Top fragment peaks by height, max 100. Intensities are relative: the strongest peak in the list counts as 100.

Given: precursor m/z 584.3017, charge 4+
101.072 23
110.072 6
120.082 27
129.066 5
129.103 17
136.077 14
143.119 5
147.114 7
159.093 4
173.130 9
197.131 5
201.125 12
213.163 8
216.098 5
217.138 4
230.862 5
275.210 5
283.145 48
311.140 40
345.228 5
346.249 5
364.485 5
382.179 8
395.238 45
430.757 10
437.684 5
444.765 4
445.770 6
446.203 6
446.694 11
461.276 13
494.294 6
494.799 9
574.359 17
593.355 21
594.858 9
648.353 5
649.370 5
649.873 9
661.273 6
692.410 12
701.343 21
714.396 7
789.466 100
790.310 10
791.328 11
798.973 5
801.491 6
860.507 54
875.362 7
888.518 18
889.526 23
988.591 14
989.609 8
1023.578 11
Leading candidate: NFHFDETQQSLVSNILDAKK
How sure: 99%
Alternative assignments: none
Modified residues: none | Molecular formula: C103H160N28O34 | Precursor error: +5.4 ppm | Matched intensity: 24% | Backbone bonds with an ion: 10 of 19 | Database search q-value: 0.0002 | Observed mass: 2333.178 Da
Fragment assignments: 101.07 (immonium Q), 110.07 (immonium H), 120.08 (immonium F), 129.10 (y1-H2O), 147.11 (y1), 275.21 (y2), 346.25 (y3), 444.77 (y8²⁺), 461.28 (y4), 494.29 (y9²⁺), 574.36 (y5), 649.37 (y12-H2O²⁺), 649.87 (y12-NH3²⁺), 661.27 (b5), 790.31 (b6), 801.49 (y7), 888.52 (y8)

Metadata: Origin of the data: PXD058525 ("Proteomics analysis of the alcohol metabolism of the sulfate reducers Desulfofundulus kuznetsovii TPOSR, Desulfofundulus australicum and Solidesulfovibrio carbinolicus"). The sample: material: cells; genotype: wild type; treatment: electron donor: methanol; dose: 20 mM; medium: sulfate basal medium with cobalt and vitamin B12; time: mid-exponential phase. Digestion of the proteins employed trypsin. Spectra were recorded on Orbitrap Exploris 480 using HCD fragmentation.